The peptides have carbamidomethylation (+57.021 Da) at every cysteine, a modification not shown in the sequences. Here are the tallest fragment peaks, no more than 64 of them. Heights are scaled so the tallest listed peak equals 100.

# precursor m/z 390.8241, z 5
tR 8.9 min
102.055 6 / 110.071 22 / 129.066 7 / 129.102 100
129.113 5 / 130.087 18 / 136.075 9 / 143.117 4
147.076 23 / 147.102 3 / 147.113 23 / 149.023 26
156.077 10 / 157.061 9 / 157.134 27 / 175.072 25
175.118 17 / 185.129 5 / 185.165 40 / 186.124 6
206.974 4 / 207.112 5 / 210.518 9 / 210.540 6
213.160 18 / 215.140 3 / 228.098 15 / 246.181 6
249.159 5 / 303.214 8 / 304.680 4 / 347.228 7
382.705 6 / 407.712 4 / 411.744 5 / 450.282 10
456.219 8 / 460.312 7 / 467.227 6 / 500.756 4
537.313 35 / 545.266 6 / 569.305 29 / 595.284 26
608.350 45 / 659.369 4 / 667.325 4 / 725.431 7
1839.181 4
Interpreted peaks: y1 +K (147.11); y2 +V (246.18); y3 +T (347.23); y4 +L (460.31); y7 +GAH (725.43); y8++ +P (411.74); b7++ (407.71); b9++ +SV (500.76); y1-H2O (129.10); y1-NH3 (130.09); a1 (129.11); imm E (102.06); imm H (110.07)
Proposed sequence: RAVSREDSVKPGAHLTVK (90%)
PTMs: none; Molecular formula: C83H144N28O26; Theoretical neutral mass: 1949.0807 Da; Precursor error: +1.8 ppm; Explained intensity: 31%; Bonds covered: 8 of 17; Order taken from the database: R1-D7, S8-V9, G12-H14

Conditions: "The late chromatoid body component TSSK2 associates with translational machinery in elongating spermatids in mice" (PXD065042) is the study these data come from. The sample analysed here came from Mus musculus. Testis lysate in 1% Triton X-100; co-IP with anti-TSSK2 or mouse IgG on Protein G Dynabeads; on-bead digestion; nano-LC C18 40 min gradient; Q Exactive HF DDA top-10 HCD; Mascot/Proteome Discoverer search. Recorded for this sample: strain: C57BL/6; material: testis lysate; treatment: anti-TSSK2 immunoprecipitation; extract: co-immunoprecipitation on Protein G beads. The proteins underwent trypsin digestion. Spectra were recorded on Q Exactive HF using HCD fragmentation.